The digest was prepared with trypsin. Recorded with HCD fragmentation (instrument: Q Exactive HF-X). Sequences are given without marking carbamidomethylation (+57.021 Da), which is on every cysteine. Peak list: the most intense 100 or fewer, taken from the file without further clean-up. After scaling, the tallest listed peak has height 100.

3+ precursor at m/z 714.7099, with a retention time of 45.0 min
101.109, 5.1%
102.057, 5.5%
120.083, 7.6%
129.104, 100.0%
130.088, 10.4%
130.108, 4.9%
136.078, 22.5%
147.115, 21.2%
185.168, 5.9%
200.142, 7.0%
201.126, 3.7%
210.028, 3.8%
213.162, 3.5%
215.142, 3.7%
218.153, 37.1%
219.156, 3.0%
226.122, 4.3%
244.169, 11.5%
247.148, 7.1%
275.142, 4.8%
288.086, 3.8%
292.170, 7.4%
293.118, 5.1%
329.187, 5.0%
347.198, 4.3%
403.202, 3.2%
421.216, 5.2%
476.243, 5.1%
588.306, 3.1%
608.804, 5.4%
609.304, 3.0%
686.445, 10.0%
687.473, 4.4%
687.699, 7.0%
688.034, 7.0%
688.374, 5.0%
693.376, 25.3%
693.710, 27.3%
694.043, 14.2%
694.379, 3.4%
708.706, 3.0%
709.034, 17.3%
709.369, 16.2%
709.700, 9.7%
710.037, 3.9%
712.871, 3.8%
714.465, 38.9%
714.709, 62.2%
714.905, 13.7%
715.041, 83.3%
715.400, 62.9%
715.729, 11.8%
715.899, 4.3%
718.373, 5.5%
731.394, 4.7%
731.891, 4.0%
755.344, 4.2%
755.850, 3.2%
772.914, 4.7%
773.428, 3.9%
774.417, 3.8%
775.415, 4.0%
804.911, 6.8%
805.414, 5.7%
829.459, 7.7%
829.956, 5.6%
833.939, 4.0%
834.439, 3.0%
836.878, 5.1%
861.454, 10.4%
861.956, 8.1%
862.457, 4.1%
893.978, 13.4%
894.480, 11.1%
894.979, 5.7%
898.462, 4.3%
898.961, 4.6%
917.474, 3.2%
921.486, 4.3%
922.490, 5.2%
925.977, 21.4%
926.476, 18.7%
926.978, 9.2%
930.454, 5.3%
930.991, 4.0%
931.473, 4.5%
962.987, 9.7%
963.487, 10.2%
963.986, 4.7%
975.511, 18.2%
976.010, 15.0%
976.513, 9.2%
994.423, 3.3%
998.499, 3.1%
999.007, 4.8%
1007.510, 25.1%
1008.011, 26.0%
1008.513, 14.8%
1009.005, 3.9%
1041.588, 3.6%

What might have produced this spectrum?
KYEIM(ox)YIVRPDIEEEAK
P(correct): 0.99
Could also be: none in contention

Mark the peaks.
a1+ (101.109) | immonium E (102.057) | y1-H2O+ (129.104) | y1-NH3+ (130.088) | y1-H2O+ M+1 (130.108) | immonium Y (136.078) | y1+ (147.115) | y2-H2O+ (200.142) | y2-NH3+ (201.126) | y2+ (218.153) | y2+ M+1 (219.156) | b2-NH3+ (275.142) | b2+ (292.170) | y3-H2O+ (329.187) | y3+ (347.198) | b3-H2O+ (403.202) | b3+ (421.216) | y4+ (476.243) | precursor-CH4SO+++ (693.376) | precursor-CH4SO+++ M+1 (693.710) | precursor-CH4SO+++ M+2 (694.043) | precursor-CH4SO+++ M+3 (694.379) | precursor-H2O+++ (708.706) | precursor-NH3+++ (709.034) | precursor-NH3+++ M+1 (709.369) | precursor-NH3+++ M+2 (709.700) | precursor-NH3+++ M+3 (710.037) | b11++ (712.871) | precursor+++ (714.709) | precursor+++ M+1 (715.041) | y6+ (718.373) | y12++ (731.394) | y12++ M+1 (731.891) | y13-CH4SO++ (772.914) | y13++ (804.911) | y13++ M+1 (805.414) | y14-CH4SO++ (829.459) | y14-CH4SO++ M+1 (829.956) | b13++ (833.939) | b13++ M+1 (834.439) | y14++ (861.454) | y14++ M+1 (861.956) | y14++ M+2 (862.457) | y15-CH4SO++ (893.978) | y15-CH4SO++ M+1 (894.480) | y15-CH4SO++ M+2 (894.979) | b14++ (898.462) | b14++ M+1 (898.961) | y15++ (925.977) | y15++ M+1 (926.476) | y15++ M+2 (926.978) | y8+ (930.454) | b15++ (962.987) | b15++ M+1 (963.487) | b15++ M+2 (963.986) | y16-CH4SO++ (975.511) | y16-CH4SO++ M+1 (976.010) | y16-CH4SO++ M+2 (976.513) | b16++ (998.499) | b16++ M+1 (999.007) | y16++ (1007.510) | y16++ M+1 (1008.011) | y16++ M+2 (1008.513)

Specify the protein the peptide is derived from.
Small ribosomal subunit protein bS6 (rpsF, A0A1D2L7S2, Brochothrix thermosphacta), residues 3 to 19.

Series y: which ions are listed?
y1, y2, y3, y4, y6, y8, y12, y13, y14, y15 and y16.

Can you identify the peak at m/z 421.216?
m/z 421.216 corresponds to b3+, i.e. the first 3 residues (KYE), charge 1+.

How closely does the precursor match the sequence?
Referenced to the computed m/z of 714.6978, the error is +17.0 ppm.